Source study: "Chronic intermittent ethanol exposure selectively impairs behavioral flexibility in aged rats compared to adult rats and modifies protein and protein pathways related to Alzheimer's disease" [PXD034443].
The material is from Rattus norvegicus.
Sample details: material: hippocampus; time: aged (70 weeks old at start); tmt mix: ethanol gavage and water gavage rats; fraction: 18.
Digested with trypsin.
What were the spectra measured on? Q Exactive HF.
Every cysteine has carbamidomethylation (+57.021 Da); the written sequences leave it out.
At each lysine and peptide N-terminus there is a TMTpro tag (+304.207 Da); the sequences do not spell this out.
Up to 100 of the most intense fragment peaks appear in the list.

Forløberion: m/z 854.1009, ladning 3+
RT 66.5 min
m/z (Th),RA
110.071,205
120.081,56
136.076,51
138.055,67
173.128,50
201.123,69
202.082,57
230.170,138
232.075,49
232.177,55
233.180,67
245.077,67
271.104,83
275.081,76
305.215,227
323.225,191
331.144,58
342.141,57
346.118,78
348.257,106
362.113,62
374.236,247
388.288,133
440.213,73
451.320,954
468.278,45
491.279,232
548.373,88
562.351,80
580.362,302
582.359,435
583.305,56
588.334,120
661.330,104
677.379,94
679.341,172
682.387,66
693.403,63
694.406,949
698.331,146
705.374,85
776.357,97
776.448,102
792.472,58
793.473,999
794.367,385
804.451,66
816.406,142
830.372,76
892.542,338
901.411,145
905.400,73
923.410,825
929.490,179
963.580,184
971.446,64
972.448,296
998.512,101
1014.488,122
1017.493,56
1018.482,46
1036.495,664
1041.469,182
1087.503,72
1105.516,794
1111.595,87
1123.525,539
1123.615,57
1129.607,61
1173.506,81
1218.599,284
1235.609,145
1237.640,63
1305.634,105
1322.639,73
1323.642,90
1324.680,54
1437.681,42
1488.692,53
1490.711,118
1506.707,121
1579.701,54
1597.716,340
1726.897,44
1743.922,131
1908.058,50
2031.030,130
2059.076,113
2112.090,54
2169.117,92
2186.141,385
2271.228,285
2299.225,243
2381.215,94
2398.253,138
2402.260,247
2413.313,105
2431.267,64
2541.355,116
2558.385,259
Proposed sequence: CP(ox)TDELSLSNCAVVNEK - 0.75; else anything else - 0.25
Observed mass: 2559.281 Da
Fragment assignments: 451.320 y1, 580.362 y2, 694.406 y3, 793.473 y4, 892.542 y5, 963.580 y6, 1123.615 y7, 1324.680 y9, 679.341 b3, 794.367 b4, 923.410 b5, 1036.495 b6, 1123.525 b7, 1323.642 b9, 1437.681 b10, 1597.716 b11, 562.351 y2-H2O, 677.379 y3-NH3, 776.448 y4-NH3, 661.330 b3-H2O, 776.357 b4-H2O, 905.400 b5-H2O, 1018.482 b6-H2O, 1105.516 b7-H2O, 1218.599 b8-H2O, 1305.634 b9-H2O, 1579.701 b11-H2O, 173.128 internal LS-CO, 201.123 internal LS, 202.082 internal SN, 232.075 internal CA, 245.077 internal DE, 275.081 internal NC, 331.144 internal CAV, 346.118 internal NCA, 362.113 internal SNC, 305.215 whole tag